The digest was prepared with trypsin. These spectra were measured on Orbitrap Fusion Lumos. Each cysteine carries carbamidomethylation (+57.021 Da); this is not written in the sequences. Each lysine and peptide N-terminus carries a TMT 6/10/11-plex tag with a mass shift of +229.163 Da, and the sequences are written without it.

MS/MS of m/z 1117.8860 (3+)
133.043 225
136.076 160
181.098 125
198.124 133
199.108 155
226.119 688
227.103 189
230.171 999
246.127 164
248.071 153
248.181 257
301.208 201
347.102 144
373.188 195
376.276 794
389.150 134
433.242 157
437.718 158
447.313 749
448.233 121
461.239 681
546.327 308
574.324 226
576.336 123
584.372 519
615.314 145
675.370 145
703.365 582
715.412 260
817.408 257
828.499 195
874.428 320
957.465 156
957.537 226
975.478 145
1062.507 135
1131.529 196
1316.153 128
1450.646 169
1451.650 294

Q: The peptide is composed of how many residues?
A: 25 residues.

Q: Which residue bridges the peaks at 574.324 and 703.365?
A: The interval measures 129.041 and matches glutamate (E), residue mass 129.043.

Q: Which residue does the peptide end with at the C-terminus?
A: That is lysine (K).

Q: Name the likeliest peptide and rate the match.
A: ACIENGTSCIDICGEPQFLELMHAK 0.99

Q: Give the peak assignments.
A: 133.04 is immonium C(cam) | 198.12 is internal PQ-CO | 199.11 is internal EP-CO | 226.12 is internal PQ | 227.10 is internal EP | 230.17 is whole tag | 248.07 is internal SC | 301.21 is b1 | 347.10 is internal CGE | 373.19 is internal PQF | 376.28 is y1 | 389.15 is internal CID | 433.24 is a2 | 447.31 is y2 | 461.24 is b2 | 546.33 is a3 | 574.32 is b3 | 584.37 is y3 | 615.31 is internal PQFLE | 675.37 is a4 | 703.37 is b4 | 715.41 is y4 | 817.41 is b5 | 828.50 is y5 | 874.43 is b6 | 957.47 is b7-H2O | 957.54 is y6 | 975.48 is b7 | 1062.51 is b8 | 1450.65 is b11 | 1451.65 is b11 iso1

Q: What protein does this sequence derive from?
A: Saccharopine dehydrogenase-like oxidoreductase (Sccpdh, Q8R127), residues 112 to 136.